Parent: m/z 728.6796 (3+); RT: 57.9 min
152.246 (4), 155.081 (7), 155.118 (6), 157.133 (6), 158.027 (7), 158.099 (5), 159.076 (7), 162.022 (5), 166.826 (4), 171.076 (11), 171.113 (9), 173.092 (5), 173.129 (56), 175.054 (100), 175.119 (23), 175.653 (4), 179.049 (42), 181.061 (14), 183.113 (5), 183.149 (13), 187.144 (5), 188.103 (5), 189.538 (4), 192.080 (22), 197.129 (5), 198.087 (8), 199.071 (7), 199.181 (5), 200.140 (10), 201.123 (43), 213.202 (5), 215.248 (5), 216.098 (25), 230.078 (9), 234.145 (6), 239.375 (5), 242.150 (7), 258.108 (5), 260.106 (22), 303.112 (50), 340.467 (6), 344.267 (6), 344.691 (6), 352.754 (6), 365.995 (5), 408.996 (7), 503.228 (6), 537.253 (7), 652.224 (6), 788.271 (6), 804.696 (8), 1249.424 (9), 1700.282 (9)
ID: [Carbamyl]-MQLSQSLDNLQQFADSTSK
Reliability: 40%
Competing matches: something else, 60%
Peak identities:
175.05 b1
234.15 y2
303.11 b2
503.23 b4
537.25 y5

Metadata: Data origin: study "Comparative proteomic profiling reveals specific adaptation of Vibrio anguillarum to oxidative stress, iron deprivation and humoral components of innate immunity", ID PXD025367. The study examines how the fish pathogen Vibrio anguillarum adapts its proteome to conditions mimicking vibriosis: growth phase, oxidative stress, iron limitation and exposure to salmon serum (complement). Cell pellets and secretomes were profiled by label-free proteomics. Recorded for this sample: organism: Vibrio anguillarum. For digestion, trypsin was used. Acquisition: HCD on Q Exactive.